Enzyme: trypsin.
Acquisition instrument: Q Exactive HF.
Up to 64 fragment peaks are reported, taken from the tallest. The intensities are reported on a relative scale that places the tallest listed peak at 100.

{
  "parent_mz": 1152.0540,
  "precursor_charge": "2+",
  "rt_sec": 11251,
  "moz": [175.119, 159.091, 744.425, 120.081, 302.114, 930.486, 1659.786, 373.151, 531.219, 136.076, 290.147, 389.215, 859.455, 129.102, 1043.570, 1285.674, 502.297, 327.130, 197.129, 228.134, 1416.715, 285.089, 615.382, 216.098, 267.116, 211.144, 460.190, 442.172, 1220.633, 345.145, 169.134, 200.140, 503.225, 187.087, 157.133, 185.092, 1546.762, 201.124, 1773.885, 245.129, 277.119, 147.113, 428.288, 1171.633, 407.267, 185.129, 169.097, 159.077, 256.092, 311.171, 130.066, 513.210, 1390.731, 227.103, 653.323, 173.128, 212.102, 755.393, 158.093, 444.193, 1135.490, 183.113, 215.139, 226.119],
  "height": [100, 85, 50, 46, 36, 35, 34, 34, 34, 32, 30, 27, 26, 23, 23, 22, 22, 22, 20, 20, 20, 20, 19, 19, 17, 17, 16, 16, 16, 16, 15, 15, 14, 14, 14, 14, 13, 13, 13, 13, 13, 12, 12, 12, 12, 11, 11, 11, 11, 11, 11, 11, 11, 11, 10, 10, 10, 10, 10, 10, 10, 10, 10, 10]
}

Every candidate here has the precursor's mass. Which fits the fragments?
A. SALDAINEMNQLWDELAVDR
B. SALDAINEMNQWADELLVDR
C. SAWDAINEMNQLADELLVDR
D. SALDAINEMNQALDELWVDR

Result: C, SAWDAINEMNQLADELLVDR. In terms of matched b and y ions, the counts are 4 for A, 9 for B, 16 for C and 4 for D.

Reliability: 0.99
Marked peaks: internal AI-CO 157.133, y1-NH3+ 158.093, b2+ 159.077, imm. W 159.091, y1+ 175.119, internal AI 185.129, internal IN-CO 200.140, internal IN 228.134, y2+ 290.147, internal WD 302.114, internal AWD 373.151, y3+ 389.215, b4-H2O+ 442.172, b4+ 460.190, y4+ 502.297, a5+ 503.225, b5-H2O+ 513.210, b5+ 531.219, y5+ 615.382, y6+ 744.425, y7+ 859.455, y8+ 930.486, y9+ 1043.570, y10+ 1171.633, y11+ 1285.674, y12+ 1416.715, y14+ 1659.786